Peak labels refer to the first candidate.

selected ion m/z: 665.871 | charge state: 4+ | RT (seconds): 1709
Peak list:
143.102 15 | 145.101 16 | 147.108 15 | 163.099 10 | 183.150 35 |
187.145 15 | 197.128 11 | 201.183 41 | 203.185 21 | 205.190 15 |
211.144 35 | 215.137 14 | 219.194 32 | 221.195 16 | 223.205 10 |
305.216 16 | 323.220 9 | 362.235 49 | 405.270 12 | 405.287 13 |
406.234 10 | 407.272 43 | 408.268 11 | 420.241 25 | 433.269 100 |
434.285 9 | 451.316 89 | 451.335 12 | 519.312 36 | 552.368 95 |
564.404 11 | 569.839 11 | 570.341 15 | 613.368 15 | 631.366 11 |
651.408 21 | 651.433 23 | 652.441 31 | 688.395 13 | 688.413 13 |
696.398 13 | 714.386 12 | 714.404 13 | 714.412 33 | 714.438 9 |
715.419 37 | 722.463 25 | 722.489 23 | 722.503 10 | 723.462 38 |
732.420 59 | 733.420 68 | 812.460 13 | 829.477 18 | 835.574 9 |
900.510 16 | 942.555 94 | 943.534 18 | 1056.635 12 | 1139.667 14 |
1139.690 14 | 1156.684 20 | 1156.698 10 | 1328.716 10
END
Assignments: y1 451.316, y2 564.404, b1 420.241, b2 519.312, b4 715.419, b6 900.510, y1-NH3 434.285, tag ion 305.216
First choice: (+304.21)-DVPVGQPIAITVEDQDDIK(+304.21) - 90%
Theoretical neutral mass: 2659.4530 Da
Intensity explained: 15%
Backbone bonds with an ion: 6 of 18
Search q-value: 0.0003
Probable second peptide in the scan: (+304.21)-GAPTTPLITIAVTK(+304.21), charge 3, m/z 664.42; its peaks: b2 433.269, y2 552.368, y3 651.433, b5 732.420, b6 829.477, b7 942.555, b9 1156.684

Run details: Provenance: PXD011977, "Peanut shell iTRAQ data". Organism of origin: Arachis hypogaea. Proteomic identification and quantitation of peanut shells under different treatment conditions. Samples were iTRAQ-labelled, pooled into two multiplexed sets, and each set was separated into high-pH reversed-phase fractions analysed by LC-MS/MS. Experimental condition: run type: fraction series; material: shell; extract: high-pH reversed-phase peptide fraction; itraq channels: mixed treatment conditions. Proteins were cut into peptides with trypsin. The peptides were measured on TripleTOF 5600.